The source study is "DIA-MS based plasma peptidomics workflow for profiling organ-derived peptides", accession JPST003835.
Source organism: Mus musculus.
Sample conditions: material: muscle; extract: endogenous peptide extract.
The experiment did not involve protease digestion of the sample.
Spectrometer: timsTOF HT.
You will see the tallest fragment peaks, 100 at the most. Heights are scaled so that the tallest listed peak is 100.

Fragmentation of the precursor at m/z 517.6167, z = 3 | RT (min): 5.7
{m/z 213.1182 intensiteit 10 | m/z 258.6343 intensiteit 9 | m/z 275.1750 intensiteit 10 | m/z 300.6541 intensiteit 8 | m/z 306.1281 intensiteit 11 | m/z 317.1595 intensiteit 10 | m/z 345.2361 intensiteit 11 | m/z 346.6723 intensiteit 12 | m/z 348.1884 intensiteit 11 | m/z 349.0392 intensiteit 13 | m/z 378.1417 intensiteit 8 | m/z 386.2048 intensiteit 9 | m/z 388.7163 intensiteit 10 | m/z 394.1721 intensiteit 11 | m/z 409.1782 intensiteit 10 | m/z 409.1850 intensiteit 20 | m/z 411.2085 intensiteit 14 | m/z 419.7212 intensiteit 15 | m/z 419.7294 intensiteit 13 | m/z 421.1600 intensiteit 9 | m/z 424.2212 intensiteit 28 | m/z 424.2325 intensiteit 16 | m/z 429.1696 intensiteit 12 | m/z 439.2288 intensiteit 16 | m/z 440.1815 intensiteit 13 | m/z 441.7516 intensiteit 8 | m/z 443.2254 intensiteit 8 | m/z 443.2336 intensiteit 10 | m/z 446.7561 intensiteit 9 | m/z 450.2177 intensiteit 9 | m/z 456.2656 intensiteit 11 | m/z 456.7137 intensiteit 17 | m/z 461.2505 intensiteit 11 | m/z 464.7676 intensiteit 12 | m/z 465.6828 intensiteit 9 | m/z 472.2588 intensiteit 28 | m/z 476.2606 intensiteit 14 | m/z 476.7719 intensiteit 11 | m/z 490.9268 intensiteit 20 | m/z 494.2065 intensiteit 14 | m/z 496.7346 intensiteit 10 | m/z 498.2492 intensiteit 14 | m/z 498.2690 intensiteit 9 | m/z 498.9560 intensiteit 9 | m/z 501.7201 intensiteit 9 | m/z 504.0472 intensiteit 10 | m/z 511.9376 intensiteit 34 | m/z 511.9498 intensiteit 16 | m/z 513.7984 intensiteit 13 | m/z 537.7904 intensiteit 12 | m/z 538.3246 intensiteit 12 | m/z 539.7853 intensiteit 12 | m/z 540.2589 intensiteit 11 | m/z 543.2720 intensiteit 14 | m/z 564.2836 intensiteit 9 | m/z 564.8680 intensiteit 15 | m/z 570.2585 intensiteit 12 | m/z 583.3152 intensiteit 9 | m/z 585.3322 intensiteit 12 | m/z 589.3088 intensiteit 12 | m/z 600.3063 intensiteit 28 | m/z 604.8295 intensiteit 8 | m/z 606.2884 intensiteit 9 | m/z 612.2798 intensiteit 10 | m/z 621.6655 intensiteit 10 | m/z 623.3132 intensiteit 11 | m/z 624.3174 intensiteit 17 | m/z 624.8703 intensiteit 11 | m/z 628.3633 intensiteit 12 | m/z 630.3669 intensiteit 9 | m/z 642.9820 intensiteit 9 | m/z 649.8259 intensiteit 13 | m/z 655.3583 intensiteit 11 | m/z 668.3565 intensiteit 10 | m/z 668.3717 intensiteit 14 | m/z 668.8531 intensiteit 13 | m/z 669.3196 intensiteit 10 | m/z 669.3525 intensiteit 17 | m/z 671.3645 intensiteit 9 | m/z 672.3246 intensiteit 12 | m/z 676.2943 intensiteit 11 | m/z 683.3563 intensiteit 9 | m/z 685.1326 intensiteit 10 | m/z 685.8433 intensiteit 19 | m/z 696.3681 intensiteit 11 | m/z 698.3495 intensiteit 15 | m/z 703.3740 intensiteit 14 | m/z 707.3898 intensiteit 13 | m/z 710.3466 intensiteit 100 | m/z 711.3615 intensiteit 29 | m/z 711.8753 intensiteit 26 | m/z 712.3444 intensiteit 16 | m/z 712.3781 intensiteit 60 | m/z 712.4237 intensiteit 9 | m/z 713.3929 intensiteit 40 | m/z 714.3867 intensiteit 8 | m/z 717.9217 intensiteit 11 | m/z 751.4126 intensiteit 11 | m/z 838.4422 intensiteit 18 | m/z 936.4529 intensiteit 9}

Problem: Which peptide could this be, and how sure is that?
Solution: KSQGAQLKSYGQQK (confident, 99%)

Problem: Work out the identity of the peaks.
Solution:
275.1750: y2
300.6541: b6^2
346.6723: y6-18^2
386.2048: y3-17
411.2085: y7-17^2
419.7212: y7^2
443.2254: y4-17
464.7676: b9^2
472.2588: b5
476.2606: y8^2
511.9376: precursor-17^3
537.7904: b10-17^2
600.3063: b6
606.2884: y5-17
623.3132: y5
668.3565: y12^2
668.8531: y12^2 iso1
669.3525: y12^2 iso2
696.3681: b7-17
710.3466: y6
711.8753: y13^2
713.3929: b7
838.4422: y7

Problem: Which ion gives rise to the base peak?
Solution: You are looking at y6 at m/z 710.3466, which corresponds to the last 6 residues (SYGQQK), charge 1+.

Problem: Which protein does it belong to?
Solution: Svs2 protein (Semg1, Q3B802), residues 234 to 247; it is shared, with other genes numbering 1.

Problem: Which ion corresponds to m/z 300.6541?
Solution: The ion b6^2 accounts for m/z 300.6541: the first 6 residues (KSQGAQ), charge 2+.